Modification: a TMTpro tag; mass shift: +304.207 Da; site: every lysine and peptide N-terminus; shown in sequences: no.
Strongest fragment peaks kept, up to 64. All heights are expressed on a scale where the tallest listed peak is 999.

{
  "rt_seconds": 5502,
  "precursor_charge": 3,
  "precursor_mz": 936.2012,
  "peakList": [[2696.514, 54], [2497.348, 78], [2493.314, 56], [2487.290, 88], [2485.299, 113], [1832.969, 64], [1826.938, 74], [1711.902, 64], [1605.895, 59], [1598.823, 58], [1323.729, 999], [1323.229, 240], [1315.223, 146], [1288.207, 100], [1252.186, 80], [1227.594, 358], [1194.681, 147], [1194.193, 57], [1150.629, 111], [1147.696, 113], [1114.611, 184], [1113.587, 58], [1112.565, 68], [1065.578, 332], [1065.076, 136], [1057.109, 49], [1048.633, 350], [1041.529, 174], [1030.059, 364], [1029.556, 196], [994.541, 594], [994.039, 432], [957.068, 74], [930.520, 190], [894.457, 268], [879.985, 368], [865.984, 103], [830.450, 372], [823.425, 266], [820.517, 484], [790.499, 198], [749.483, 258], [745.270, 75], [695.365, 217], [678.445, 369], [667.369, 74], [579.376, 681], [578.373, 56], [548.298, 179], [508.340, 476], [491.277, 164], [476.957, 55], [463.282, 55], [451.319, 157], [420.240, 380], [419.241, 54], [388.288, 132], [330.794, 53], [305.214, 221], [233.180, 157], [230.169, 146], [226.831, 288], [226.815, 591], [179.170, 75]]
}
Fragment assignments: y1+ (451.319), y2+ (508.340), y3+ (579.376), y4+ (678.445), y5+ (749.483), y6+ (820.517), y8+ (1048.633), y9+ (1147.696), y10++ (790.499), y13++ (957.068), b1+ (420.240), b2+ (491.277), b3+ (548.298), b4+ (695.365), b5+ (823.425), b6+ (894.457), b7+ (1041.529), b8+ (1112.565), b9+ (1227.594), b10++ (830.450), b11++ (879.985), b13++ (994.039), b14++ (1029.556), b15++ (1065.076), b16++ (1114.611), a2+ (463.282), a4+ (667.369), p-NH3+++ (930.520), cleaved tag (305.214), b13++ isotope (994.541), b14++ isotope (1030.059), b15++ isotope (1065.578)
Candidate peptides:
1) DAGFQAFADKVLDAAVAGK [0.99]
Elemental formula: C109[13C]21H207N25[15N]6O36 | Theoretical neutral mass: 2805.5847 Da | Cleavages seen: 17 of 18 | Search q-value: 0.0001

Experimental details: Proteolysis was carried out with trypsin. The data come from Orbitrap Fusion Lumos.